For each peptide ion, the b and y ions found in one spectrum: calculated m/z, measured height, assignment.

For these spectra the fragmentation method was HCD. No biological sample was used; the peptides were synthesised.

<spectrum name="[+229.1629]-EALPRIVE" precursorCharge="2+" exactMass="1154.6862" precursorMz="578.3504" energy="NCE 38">
<ms2>
<pt Mz="148.060" h="0.100" assignment="y1"/>
<pt Mz="247.129" h="0.160" assignment="y2"/>
<pt Mz="359.213" h="0.280" assignment="b1"/>
<pt Mz="360.213" h="0.040" assignment="y3"/>
<pt Mz="398.748" h="0.920" assignment="b5^2+"/>
<pt Mz="399.248" h="0.280" assignment="y7^2+"/>
<pt Mz="430.250" h="0.310" assignment="b2"/>
<pt Mz="455.290" h="0.240" assignment="b6^2+"/>
<pt Mz="504.824" h="0.420" assignment="b7^2+"/>
<pt Mz="543.334" h="1.000" assignment="b3"/>
<pt Mz="613.367" h="0.210" assignment="y5"/>
<pt Mz="640.387" h="0.020" assignment="b4"/>
<pt Mz="726.451" h="0.090" assignment="y6"/>
<pt Mz="797.488" h="0.400" assignment="y7"/>
</ms2>
</spectrum>

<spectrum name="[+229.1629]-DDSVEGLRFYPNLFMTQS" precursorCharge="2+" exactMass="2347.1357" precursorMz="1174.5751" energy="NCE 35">
<ms2>
<pt Mz="234.108" h="0.130" assignment="y2"/>
<pt Mz="335.156" h="0.100" assignment="y3"/>
<pt Mz="345.197" h="0.300" assignment="b1"/>
<pt Mz="460.224" h="0.650" assignment="b2"/>
<pt Mz="466.197" h="0.020" assignment="y4"/>
<pt Mz="547.256" h="0.160" assignment="b3"/>
<pt Mz="624.825" h="0.020" assignment="b9^2+"/>
<pt Mz="646.325" h="0.160" assignment="b4"/>
<pt Mz="706.356" h="0.080" assignment="b10^2+"/>
<pt Mz="754.883" h="0.050" assignment="b11^2+"/>
<pt Mz="775.367" h="0.260" assignment="b5"/>
<pt Mz="811.904" h="0.440" assignment="b12^2+"/>
<pt Mz="832.389" h="0.090" assignment="b6"/>
<pt Mz="868.446" h="0.550" assignment="b13^2+"/>
<pt Mz="937.445" h="0.060" assignment="y8"/>
<pt Mz="941.980" h="1.000" assignment="b14^2+"/>
<pt Mz="945.473" h="0.090" assignment="b7"/>
<pt Mz="1007.501" h="0.490" assignment="b15^2+"/>
<pt Mz="1058.025" h="0.340" assignment="b16^2+"/>
<pt Mz="1101.574" h="0.050" assignment="b8"/>
<pt Mz="1122.054" h="0.280" assignment="b17^2+"/>
<pt Mz="1248.642" h="0.060" assignment="b9"/>
<pt Mz="1411.706" h="0.130" assignment="b10"/>
<pt Mz="1573.783" h="0.070" assignment="y13"/>
<pt Mz="1622.801" h="0.050" assignment="b12"/>
<pt Mz="1702.826" h="0.050" assignment="y14"/>
<pt Mz="1888.926" h="0.110" assignment="y16"/>
</ms2>
</spectrum>

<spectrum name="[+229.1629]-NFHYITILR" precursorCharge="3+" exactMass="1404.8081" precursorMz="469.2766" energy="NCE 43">
<ms2>
<pt Mz="175.119" h="0.354" assignment="y1"/>
<pt Mz="288.203" h="0.076" assignment="y2"/>
<pt Mz="314.674" h="0.152" assignment="b3^2+"/>
<pt Mz="344.213" h="1.000" assignment="b1"/>
<pt Mz="396.206" h="0.038" assignment="b4^2+"/>
<pt Mz="401.287" h="0.063" assignment="y3"/>
<pt Mz="491.282" h="0.912" assignment="b2"/>
<pt Mz="502.335" h="0.329" assignment="y4"/>
<pt Mz="615.419" h="0.215" assignment="y5"/>
<pt Mz="628.340" h="0.228" assignment="b3"/>
<pt Mz="778.482" h="0.114" assignment="y6"/>
</ms2>
</spectrum>

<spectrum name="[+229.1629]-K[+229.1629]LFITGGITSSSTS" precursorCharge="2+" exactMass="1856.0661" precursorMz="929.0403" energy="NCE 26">
<ms2>
<pt Mz="207.098" h="0.104" assignment="y2"/>
<pt Mz="294.130" h="0.052" assignment="y3"/>
<pt Mz="381.162" h="0.042" assignment="y4"/>
<pt Mz="468.194" h="0.083" assignment="y5"/>
<pt Mz="569.241" h="0.135" assignment="y6"/>
<pt Mz="587.428" h="0.146" assignment="b1"/>
<pt Mz="588.381" h="0.396" assignment="b7^2+"/>
<pt Mz="644.923" h="0.823" assignment="b8^2+"/>
<pt Mz="695.447" h="1.000" assignment="b9^2+"/>
<pt Mz="700.512" h="0.115" assignment="b2"/>
<pt Mz="738.963" h="0.615" assignment="b10^2+"/>
<pt Mz="782.479" h="0.740" assignment="b11^2+"/>
<pt Mz="796.368" h="0.042" assignment="y9"/>
<pt Mz="825.995" h="0.667" assignment="b12^2+"/>
<pt Mz="847.581" h="0.188" assignment="b3"/>
<pt Mz="876.519" h="0.708" assignment="b13^2+"/>
<pt Mz="897.416" h="0.094" assignment="y10"/>
<pt Mz="960.665" h="0.292" assignment="b4"/>
<pt Mz="1010.500" h="0.021" assignment="y11"/>
<pt Mz="1061.712" h="0.167" assignment="b5"/>
<pt Mz="1118.734" h="0.073" assignment="b6"/>
<pt Mz="1175.755" h="0.115" assignment="b7"/>
<pt Mz="1288.839" h="0.260" assignment="b8"/>
<pt Mz="1389.887" h="0.104" assignment="b9"/>
<pt Mz="1476.919" h="0.042" assignment="b10"/>
<pt Mz="1563.951" h="0.021" assignment="b11"/>
</ms2>
</spectrum>

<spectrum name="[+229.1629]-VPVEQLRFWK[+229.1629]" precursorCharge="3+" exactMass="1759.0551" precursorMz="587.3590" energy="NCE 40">
<ms2>
<pt Mz="329.239" h="0.690" assignment="b1"/>
<pt Mz="376.276" h="0.320" assignment="y1"/>
<pt Mz="426.291" h="0.030" assignment="b2"/>
<pt Mz="433.266" h="0.020" assignment="y4^2+"/>
<pt Mz="489.808" h="0.030" assignment="y5^2+"/>
<pt Mz="525.360" h="0.200" assignment="b3"/>
<pt Mz="526.327" h="0.060" assignment="b7^2+"/>
<pt Mz="553.837" h="0.110" assignment="y6^2+"/>
<pt Mz="562.355" h="0.270" assignment="y2"/>
<pt Mz="599.861" h="0.010" assignment="b8^2+"/>
<pt Mz="618.359" h="0.050" assignment="y7^2+"/>
<pt Mz="654.402" h="0.220" assignment="b4"/>
<pt Mz="667.893" h="0.040" assignment="y8^2+"/>
<pt Mz="709.423" h="0.300" assignment="y3"/>
<pt Mz="716.419" h="1.000" assignment="y9^2+"/>
<pt Mz="782.461" h="0.140" assignment="b5"/>
<pt Mz="865.525" h="0.020" assignment="y4"/>
<pt Mz="895.545" h="0.030" assignment="b6"/>
<pt Mz="978.609" h="0.010" assignment="y5"/>
<pt Mz="1106.667" h="0.020" assignment="y6"/>
<pt Mz="1235.710" h="0.030" assignment="y7"/>
<pt Mz="1334.778" h="0.020" assignment="y8"/>
<pt Mz="1431.831" h="0.070" assignment="y9"/>
</ms2>
</spectrum>